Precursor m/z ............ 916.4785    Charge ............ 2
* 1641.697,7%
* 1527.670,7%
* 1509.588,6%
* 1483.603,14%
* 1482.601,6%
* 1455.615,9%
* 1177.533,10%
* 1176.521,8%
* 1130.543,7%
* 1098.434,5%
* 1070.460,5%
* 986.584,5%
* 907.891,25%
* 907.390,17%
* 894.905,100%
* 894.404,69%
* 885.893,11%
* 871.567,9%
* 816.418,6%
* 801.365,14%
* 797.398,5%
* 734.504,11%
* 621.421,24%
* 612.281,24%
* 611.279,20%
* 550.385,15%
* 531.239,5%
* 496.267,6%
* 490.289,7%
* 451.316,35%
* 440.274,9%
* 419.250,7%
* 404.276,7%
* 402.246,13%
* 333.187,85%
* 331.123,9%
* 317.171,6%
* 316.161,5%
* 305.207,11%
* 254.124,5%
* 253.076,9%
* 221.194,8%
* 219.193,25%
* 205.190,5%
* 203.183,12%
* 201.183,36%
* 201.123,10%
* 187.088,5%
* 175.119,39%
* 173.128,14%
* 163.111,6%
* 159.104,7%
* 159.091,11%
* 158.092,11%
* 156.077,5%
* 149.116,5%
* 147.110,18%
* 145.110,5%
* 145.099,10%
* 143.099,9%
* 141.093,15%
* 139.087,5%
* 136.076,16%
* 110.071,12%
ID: SLTNDWEDHLAVK(itraq8)
Estimated probability: 99%
PTMs: an iTRAQ 8-plex tag on K13; Calculated monoisotopic mass: 1830.9419 Da; Mass error: +0.3 ppm; Share of listed intensity explained: 17%; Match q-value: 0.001; Precursor neutral mass: 1830.942 Da
Annotated peaks:
- 451.32: y(1)
- 621.42: y(3)
- 550.39: y(2)
- 173.13: a(2)
- 110.07: immonium H
- 159.09: immonium W
- 734.50: y(4)
- 201.12: b(2)
- 871.57: y(5)
- 816.42: y(11)++
- 986.58: y(6)
- 1098.43: b(9)
- 531.24: b(5)

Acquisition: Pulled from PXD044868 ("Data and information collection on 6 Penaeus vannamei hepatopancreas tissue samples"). organism=Penaeus vannamei. Sample conditions: material: hepatopancreas; treatment: white spot syndrome virus infection; time: 12 h post infection. The proteins were cleaved with trypsin. What were the spectra measured on? Q Exactive HF.